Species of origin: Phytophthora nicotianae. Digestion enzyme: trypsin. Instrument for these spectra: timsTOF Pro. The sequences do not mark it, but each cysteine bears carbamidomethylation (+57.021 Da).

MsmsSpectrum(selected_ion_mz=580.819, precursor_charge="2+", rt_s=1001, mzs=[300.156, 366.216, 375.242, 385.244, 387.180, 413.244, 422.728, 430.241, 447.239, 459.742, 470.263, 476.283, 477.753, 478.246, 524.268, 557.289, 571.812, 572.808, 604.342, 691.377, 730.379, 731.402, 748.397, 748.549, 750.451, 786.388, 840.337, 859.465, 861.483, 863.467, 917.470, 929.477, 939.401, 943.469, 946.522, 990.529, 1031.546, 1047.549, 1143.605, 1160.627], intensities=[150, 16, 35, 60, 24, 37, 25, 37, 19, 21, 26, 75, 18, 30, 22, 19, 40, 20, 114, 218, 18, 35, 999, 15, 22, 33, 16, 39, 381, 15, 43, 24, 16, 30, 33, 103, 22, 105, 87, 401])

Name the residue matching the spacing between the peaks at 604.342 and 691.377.
For a gap of 87.035, the match is serine (S), with residue mass 87.032.

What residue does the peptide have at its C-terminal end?
Arginine [R].

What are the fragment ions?
375.242 y3 +SLR, 476.283 y4 +T, 604.342 y5 +Q, 691.377 y6 +S, 748.397 y7 +G, 861.483 y8 +I, 990.529 y9 +E, 1047.549 y10 +G, 524.268 y10++, 300.156 b3 +LGE, 413.244 b4 +I, 470.263 b5 +G, 557.289 b6 +S, 786.388 b8 +QT, 730.379 y7-H2O, 422.728 y8-NH3++, 385.244 a4, 571.812 prec-H2O++, 1160.627 prec

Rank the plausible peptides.
LGEIGSQTSLR 99%

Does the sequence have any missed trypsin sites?
It has none.

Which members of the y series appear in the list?
y3, y4, y5, y6, y7, y8, y9 and y10.